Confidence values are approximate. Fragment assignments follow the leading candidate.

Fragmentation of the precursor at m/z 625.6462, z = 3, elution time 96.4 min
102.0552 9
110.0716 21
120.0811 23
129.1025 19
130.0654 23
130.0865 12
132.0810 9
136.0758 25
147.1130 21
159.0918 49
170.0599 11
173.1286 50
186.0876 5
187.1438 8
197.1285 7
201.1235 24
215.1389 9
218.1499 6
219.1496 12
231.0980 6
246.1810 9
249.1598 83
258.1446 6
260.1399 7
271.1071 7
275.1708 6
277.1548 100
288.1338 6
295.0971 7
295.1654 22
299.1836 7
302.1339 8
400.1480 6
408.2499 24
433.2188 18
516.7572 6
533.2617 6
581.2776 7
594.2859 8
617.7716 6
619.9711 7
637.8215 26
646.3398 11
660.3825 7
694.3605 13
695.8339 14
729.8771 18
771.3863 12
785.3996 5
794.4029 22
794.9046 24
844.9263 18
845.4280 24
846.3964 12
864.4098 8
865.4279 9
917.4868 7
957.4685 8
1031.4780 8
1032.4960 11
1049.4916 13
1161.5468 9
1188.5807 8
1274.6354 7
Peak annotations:
147.11 → y1+ +K
275.17 → y2+ +Q
660.38 → y5+ +TQR
917.49 → y7+ +EQ
1032.50 → y8+ +D
516.76 → y8++
1161.55 → y9+ +E
581.28 → y9++
1274.64 → y10+ +L
637.82 → y10++
694.36 → y11++ +I
729.88 → y12++ +A
794.40 → y13++ +E
844.93 → y14++ +T
288.13 → b2+ +WT
129.10 → y1-H2O+
130.09 → y1-NH3+
258.14 → y2-NH3+
785.40 → y13-H2O++
260.14 → a2+
619.97 → precursor-NH3+++
302.13 → internal TEA
102.06 → imm E
159.09 → imm W
794.90 → y13++ isotope
845.43 → y14++ isotope
Putative peptide: WTEAILEDEQTQRQK
Match confidence: secure
Other candidates: none close
Modifications: none
Monoisotopic mass: 1873.9170 Da
Error: -0.1 ppm
Cleavages seen: 11 of 14
From protein: Ribosome-binding protein 1 (RRBP1, Q9P2E9)
Protein positions: 1296-1310
Organism: Homo sapiens
Precursor neutral mass: 1873.917 Da

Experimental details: The sample was obtained from Homo sapiens. Experimental condition: method: Q Exactive, LC-MS/MS. The peptide ions were fragmented by HCD.